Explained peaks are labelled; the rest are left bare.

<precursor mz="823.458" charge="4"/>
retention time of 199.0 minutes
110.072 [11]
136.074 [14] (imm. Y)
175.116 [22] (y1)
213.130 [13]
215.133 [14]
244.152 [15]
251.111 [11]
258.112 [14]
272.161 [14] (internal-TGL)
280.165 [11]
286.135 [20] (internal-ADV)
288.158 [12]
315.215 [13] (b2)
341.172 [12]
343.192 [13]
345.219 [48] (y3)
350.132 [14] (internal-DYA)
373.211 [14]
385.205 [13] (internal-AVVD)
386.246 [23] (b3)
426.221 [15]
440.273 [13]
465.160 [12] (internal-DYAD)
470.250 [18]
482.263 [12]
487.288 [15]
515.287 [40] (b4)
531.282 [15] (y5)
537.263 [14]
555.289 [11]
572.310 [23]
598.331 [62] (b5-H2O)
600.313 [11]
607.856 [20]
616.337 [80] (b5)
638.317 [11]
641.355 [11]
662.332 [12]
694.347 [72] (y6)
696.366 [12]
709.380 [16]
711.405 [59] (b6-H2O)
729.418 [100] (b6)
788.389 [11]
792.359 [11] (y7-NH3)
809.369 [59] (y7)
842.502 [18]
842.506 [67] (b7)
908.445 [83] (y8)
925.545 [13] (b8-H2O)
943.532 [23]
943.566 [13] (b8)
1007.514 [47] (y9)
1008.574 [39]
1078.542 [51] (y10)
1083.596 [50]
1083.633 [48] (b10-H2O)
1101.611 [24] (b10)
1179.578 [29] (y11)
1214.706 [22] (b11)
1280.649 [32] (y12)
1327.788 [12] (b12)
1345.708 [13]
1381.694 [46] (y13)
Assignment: [iTRAQ4plex]-VAAETLITTGLIVLAGEITTTAVVDYADVAR
Match confidence: 0.99
Competing matches: none close
PTMs: an iTRAQ 4-plex tag on the N-terminus
Elemental formula: C144[13C]3H248N35[15N]O48
Calculated monoisotopic mass: 3289.8143 Da
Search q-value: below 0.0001
Source protein: S-adenosylmethionine synthase (metK, B5EN11)
Taxon: Acidithiobacillus ferrooxidans
Measured neutral mass: 3289.803 Da
Order not shown by the fragments: V1-A2, T9-G10, V13-I18, A27-D28, V29-A30

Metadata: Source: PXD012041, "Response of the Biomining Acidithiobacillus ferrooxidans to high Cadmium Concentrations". The sample was prepared from Acidithiobacillus ferrooxidans ATCC 53993. Conditions of this sample: strain: ATCC 53993; material: cells; itraq mix: control (114), adapted to 100 mM CdSO4 (115), 60 min shock in 75 mM CdSO4 (116). The enzyme used for digestion was trypsin. The instrument was TripleTOF 5600.